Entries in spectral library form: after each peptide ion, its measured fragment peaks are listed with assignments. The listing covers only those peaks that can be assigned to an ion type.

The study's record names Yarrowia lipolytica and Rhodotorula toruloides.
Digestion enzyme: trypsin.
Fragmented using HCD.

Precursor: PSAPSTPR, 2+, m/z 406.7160
m/z 557.30 intensiteit 100 = y5, m/z 715.37 intensiteit 92 = y7
m/z 628.34 intensiteit 51 = y6, m/z 167.08 intensiteit 34 = b2-H2O
m/z 238.12 intensiteit 32 = b3-H2O, m/z 185.09 intensiteit 26 = b2
m/z 157.10 intensiteit 21 = a2, m/z 279.15 intensiteit 20 = y5++
m/z 256.13 intensiteit 13 = b3, m/z 255.14 intensiteit 9 = y2-NH3
m/z 460.25 intensiteit 9 = y4, m/z 272.17 intensiteit 5 = y2
m/z 697.36 intensiteit 4 = y7-H2O, m/z 175.12 intensiteit 4 = y1
m/z 314.67 intensiteit 4 = y6++, m/z 540.28 intensiteit 3 = y5-NH3
m/z 373.22 intensiteit 3 = y3, m/z 539.29 intensiteit 2 = y5-H2O
m/z 141.10 intensiteit 2 = int AP-CO, m/z 610.33 intensiteit 2 = y6-H2O
m/z 698.35 intensiteit 1 = y7-NH3, m/z 356.19 intensiteit 1 = y3-NH3
m/z 169.10 intensiteit 1 = int AP
Confidence: very strong, 99%

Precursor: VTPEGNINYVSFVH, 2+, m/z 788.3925
m/z 688.33 intensiteit 100 = y12++, m/z 156.08 intensiteit 23 = y1
m/z 1375.66 intensiteit 23 = y12, m/z 1149.57 intensiteit 14 = y10
m/z 489.24 intensiteit 10 = y4, m/z 865.42 intensiteit 10 = y7
m/z 227.10 intensiteit 9 = int PE, m/z 173.13 intensiteit 8 = a2
m/z 588.31 intensiteit 8 = y5, m/z 738.86 intensiteit 8 = y13++
m/z 679.81 intensiteit 6 = y12-NH3++, m/z 199.11 intensiteit 6 = int TP
m/z 201.12 intensiteit 6 = b2, m/z 679.33 intensiteit 6 = y12-H2O++
m/z 751.38 intensiteit 5 = y6, m/z 1132.53 intensiteit 5 = y10-NH3
m/z 255.15 intensiteit 4 = y2, m/z 120.08 intensiteit 4 = imm(F)
m/z 978.49 intensiteit 4 = y8, m/z 110.07 intensiteit 4 = imm(H)
m/z 402.22 intensiteit 4 = y3, m/z 136.07 intensiteit 3 = imm(Y)
Confidence: very strong, 99%

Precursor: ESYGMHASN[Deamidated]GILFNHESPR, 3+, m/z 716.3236
m/z 710.32 intensiteit 100 = precursor-H2O+++, m/z 790.38 intensiteit 27 = y14++
m/z 886.41 intensiteit 26 = y7, m/z 739.35 intensiteit 21 = y6
m/z 721.85 intensiteit 18 = y13++, m/z 1148.47 intensiteit 17 = b11
m/z 625.30 intensiteit 16 = y5, m/z 686.34 intensiteit 14 = y12++
m/z 488.25 intensiteit 14 = y4, m/z 673.31 intensiteit 13 = y18+++
m/z 443.71 intensiteit 12 = y7++, m/z 500.25 intensiteit 12 = y8++
m/z 585.31 intensiteit 11 = y10++, m/z 1261.55 intensiteit 10 = b12
m/z 589.94 intensiteit 10 = y16+++, m/z 999.50 intensiteit 10 = y8
m/z 359.20 intensiteit 10 = y3, m/z 1035.38 intensiteit 9 = b10
m/z 313.16 intensiteit 8 = y5++, m/z 884.42 intensiteit 8 = y16++
m/z 120.08 intensiteit 8 = imm(F), m/z 1130.45 intensiteit 8 = b11-H2O
m/z 642.82 intensiteit 7 = y11++, m/z 705.27 intensiteit 7 = b6
m/z 370.18 intensiteit 7 = y6++, m/z 110.07 intensiteit 7 = imm(H)
m/z 776.30 intensiteit 6 = b7, m/z 1017.37 intensiteit 6 = b10-H2O
m/z 136.07 intensiteit 6 = imm(Y), m/z 1169.61 intensiteit 5 = y10
m/z 1243.54 intensiteit 5 = b12-H2O, m/z 1371.66 intensiteit 5 = y12
m/z 965.95 intensiteit 5 = y17++, m/z 978.36 intensiteit 4 = b9
m/z 855.90 intensiteit 4 = y15++, m/z 781.38 intensiteit 4 = y14-H2O++
m/z 894.89 intensiteit 4 = b16++, m/z 1522.67 intensiteit 4 = b14
m/z 419.15 intensiteit 3 = b4-H2O, m/z 758.29 intensiteit 3 = b7-H2O
m/z 687.25 intensiteit 3 = b6-H2O, m/z 209.10 intensiteit 3 = int HA
m/z 830.36 intensiteit 3 = b15++, m/z 272.17 intensiteit 3 = y2
m/z 435.20 intensiteit 3 = y7-NH3++, m/z 863.33 intensiteit 3 = b8
m/z 677.27 intensiteit 3 = a6, m/z 1408.62 intensiteit 3 = b13
m/z 175.12 intensiteit 3 = y1, m/z 869.39 intensiteit 3 = y7-NH3
m/z 960.35 intensiteit 3 = b9-H2O
Confidence: very strong, 99%